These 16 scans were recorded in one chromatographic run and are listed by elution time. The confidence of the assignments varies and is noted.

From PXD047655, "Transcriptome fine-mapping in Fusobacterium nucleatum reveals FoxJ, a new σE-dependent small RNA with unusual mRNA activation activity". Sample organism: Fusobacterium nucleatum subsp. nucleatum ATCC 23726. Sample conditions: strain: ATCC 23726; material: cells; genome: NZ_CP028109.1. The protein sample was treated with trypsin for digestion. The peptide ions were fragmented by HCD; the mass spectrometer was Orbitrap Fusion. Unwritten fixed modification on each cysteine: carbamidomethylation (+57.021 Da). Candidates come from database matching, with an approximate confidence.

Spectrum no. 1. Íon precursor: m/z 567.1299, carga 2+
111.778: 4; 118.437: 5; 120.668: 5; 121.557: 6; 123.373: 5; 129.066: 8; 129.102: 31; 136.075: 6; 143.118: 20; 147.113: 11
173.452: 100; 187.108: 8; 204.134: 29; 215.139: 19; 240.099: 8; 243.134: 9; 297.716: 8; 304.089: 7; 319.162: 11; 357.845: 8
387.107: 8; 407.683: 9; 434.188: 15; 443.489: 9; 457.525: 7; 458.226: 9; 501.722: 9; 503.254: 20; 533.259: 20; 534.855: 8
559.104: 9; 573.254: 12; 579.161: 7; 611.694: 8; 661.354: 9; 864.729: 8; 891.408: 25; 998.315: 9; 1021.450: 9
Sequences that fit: unassigned

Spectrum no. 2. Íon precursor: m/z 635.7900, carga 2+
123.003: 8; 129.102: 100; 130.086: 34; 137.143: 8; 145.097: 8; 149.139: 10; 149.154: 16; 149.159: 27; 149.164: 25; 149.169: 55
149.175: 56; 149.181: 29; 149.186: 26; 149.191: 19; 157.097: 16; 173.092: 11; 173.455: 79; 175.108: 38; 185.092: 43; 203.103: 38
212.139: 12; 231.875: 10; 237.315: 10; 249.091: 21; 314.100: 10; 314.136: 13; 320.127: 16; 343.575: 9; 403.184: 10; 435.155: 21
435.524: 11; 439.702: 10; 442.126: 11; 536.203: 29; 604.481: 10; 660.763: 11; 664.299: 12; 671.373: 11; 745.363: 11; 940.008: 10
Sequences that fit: no peptide assigned

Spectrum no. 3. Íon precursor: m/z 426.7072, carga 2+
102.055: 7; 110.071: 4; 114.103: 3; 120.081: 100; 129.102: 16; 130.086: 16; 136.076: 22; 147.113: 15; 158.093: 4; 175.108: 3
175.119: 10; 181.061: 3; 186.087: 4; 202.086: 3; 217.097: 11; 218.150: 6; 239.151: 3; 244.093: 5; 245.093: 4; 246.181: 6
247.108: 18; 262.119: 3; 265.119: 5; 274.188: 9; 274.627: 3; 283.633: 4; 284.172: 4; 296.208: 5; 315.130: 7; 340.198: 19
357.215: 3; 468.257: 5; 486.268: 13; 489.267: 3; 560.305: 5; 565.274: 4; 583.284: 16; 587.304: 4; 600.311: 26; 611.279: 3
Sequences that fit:
- EYANEVK (probable)
Molecular formula: C37H57N9O14
Order taken from the database: E1-Y2, N4-E5
Fragment annotation: 102.055 = a1; 129.102 = y1-H2O; 130.086 = y1-NH3; 136.076 = Y immonium; 147.113 = y1; 246.181 = y2; 265.119 = a2; 315.130 = ANE internal; 357.215 = y3-H2O; 489.267 = y4; 560.305 = y5

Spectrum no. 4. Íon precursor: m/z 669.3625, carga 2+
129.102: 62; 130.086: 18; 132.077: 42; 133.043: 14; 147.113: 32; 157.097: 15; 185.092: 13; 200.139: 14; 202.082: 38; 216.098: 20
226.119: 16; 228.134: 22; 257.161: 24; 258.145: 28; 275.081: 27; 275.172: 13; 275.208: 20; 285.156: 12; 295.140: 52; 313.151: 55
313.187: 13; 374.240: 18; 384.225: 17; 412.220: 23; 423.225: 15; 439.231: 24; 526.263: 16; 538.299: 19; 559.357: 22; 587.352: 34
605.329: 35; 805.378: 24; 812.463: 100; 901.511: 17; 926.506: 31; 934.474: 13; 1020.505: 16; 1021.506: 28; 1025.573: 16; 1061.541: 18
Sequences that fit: unidentified

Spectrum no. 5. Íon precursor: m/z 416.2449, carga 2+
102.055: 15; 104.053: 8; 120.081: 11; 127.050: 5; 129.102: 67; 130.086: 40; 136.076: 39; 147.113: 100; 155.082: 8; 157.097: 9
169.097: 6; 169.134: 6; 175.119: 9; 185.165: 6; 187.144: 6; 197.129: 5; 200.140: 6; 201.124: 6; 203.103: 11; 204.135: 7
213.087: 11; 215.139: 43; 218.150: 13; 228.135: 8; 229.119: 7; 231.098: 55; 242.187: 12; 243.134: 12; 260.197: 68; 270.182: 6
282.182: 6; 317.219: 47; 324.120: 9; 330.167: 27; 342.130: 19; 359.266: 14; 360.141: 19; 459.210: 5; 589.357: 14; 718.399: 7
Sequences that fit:
- LETEVLK (probable)
Molecular formula: C37H66N8O13
Order taken from the database: T3-E4
Fragment annotation: 102.055 = E immonium; 129.102 = y1-H2O; 130.086 = y1-NH3; 147.113 = y1; 215.139 = a2; 242.187 = y2-H2O; 243.134 = b2; 260.197 = y2; 330.167 = TEV internal; 342.130 = ETE-H2O internal; 359.266 = y3; 360.141 = ETE internal; 459.210 = ETEV internal; 589.357 = y5; 718.399 = y6

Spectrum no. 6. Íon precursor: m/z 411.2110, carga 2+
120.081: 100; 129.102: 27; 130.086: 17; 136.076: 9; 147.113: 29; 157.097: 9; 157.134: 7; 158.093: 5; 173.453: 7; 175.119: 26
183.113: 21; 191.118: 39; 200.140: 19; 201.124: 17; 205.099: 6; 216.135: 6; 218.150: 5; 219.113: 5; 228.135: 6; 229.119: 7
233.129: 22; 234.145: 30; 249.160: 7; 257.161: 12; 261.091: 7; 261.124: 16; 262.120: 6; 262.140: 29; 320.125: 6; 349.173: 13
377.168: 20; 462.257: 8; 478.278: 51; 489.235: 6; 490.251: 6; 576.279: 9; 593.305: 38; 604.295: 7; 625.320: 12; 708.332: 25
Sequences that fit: no confident match

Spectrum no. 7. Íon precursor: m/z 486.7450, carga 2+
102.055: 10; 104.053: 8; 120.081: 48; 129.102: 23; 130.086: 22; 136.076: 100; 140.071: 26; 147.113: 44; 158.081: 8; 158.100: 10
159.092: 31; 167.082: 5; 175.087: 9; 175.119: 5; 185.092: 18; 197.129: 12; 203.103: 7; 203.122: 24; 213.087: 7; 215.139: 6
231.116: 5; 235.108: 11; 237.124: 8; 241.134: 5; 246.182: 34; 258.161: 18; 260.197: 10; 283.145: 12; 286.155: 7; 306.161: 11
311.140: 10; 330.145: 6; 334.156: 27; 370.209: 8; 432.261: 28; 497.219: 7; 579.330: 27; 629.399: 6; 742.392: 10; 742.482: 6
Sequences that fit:
- ETYFWVK (probable)
Molecular formula: C49H65N9O12
Order taken from the database: E1-T2
Fragment annotation: 102.055 = a1; 120.081 = F immonium; 129.102 = y1-H2O; 130.086 = y1-NH3; 136.076 = Y immonium; 147.113 = y1; 159.092 = W immonium; 203.103 = a2; 213.087 = b2-H2O; 246.182 = y2; 258.161 = WV-CO internal; 283.145 = YF-CO internal; 286.155 = WV internal; 306.161 = FW-CO internal; 311.140 = YF internal; 334.156 = FW internal; 432.261 = y3; 497.219 = YFW internal; 579.330 = y4; 742.392 = y5

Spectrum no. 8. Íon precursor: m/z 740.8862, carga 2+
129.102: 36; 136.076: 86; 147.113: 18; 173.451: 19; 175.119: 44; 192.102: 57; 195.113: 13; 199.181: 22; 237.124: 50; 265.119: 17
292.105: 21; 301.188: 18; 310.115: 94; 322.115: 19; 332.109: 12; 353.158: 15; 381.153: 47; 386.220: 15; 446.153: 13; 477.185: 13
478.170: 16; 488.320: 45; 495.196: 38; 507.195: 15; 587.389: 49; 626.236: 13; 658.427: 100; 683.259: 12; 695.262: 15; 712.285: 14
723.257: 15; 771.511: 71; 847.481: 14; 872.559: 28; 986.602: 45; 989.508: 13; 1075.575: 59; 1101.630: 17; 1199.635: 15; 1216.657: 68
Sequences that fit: none found

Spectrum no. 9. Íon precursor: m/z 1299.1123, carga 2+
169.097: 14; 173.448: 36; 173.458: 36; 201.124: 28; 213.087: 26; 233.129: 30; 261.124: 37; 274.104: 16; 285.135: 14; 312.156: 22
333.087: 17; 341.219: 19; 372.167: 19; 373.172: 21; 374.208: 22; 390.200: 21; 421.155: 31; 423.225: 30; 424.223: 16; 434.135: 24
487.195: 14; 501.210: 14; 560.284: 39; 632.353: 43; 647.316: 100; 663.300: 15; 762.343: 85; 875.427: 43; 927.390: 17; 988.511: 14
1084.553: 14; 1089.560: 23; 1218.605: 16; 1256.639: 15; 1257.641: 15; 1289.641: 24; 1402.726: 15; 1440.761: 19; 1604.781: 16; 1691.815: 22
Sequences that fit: unknown

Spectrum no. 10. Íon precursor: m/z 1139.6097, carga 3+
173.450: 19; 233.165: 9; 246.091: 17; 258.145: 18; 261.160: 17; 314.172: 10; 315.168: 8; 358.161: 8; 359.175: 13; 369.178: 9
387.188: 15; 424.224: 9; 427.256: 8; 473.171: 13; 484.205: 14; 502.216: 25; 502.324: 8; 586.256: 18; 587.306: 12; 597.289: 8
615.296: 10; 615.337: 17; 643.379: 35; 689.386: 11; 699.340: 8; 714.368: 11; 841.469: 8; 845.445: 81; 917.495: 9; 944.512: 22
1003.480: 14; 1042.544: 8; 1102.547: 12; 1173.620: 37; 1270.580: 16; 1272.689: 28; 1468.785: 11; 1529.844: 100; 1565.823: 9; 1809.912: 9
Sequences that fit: unidentified

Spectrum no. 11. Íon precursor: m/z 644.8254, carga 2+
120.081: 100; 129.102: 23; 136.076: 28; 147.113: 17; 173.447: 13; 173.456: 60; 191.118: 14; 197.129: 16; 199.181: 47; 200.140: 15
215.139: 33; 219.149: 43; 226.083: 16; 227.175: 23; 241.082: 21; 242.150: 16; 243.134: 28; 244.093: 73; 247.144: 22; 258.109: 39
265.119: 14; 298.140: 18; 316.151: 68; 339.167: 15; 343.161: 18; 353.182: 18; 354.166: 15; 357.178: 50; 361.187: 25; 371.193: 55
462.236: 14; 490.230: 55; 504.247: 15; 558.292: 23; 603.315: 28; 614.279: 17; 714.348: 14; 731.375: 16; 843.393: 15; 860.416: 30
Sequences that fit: no confident match

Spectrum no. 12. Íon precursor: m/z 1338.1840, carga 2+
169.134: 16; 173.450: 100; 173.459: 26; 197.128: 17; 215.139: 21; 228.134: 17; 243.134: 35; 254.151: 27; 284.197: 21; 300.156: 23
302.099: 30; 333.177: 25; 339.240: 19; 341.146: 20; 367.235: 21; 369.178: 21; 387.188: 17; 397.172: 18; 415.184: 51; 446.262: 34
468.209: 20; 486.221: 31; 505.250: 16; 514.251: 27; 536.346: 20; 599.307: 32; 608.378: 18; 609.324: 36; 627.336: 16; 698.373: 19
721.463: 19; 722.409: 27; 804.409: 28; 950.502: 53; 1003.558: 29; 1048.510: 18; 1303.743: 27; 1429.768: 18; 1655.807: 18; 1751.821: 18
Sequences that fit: unidentified
Part of the spectrum fits: LAIDGEIVIGEGEIDEAPMLYIGEK, 2+, precursor 1337.68. Ions: 333.177 = y3; 446.262 = y4; 599.307 = b6; 609.324 = y5; 722.409 = y6; 950.502 = y8

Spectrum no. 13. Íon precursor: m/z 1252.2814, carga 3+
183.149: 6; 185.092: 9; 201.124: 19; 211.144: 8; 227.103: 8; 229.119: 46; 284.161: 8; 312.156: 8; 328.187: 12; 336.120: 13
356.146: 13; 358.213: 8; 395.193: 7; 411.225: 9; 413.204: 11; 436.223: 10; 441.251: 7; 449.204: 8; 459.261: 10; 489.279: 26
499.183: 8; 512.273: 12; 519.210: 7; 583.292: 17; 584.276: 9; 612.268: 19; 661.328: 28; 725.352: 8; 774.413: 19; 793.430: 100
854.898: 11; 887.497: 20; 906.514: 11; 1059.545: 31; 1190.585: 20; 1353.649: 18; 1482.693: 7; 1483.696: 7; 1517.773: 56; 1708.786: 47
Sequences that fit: no confident match

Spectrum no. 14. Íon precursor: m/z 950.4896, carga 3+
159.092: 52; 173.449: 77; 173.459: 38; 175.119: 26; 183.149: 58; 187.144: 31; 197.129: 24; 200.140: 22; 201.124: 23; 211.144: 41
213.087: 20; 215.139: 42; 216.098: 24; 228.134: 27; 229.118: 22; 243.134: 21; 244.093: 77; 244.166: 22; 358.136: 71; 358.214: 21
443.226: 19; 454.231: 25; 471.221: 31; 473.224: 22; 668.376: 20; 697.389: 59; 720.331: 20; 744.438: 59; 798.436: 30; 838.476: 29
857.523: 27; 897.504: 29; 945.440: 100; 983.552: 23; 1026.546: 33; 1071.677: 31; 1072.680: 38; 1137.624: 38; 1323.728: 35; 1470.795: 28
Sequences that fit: none found

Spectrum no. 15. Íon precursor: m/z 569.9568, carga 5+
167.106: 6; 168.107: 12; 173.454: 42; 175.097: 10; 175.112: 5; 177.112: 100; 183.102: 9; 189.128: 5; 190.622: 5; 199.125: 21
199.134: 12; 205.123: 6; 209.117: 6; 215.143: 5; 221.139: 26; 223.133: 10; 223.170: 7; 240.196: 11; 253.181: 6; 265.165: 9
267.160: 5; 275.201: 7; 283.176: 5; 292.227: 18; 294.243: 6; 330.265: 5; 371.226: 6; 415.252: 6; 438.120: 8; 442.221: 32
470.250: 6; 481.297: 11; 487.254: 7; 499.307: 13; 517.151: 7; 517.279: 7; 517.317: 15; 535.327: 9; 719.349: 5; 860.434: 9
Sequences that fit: none found

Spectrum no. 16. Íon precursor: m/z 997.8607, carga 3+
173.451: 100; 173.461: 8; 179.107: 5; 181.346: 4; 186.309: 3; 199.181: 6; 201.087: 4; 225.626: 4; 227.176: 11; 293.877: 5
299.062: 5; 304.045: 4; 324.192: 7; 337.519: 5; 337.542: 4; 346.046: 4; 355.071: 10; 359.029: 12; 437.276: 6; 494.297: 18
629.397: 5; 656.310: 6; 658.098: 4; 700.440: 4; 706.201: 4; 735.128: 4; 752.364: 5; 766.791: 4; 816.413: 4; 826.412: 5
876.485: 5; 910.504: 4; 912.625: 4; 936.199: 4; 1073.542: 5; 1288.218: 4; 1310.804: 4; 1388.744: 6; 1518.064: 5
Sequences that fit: no confident match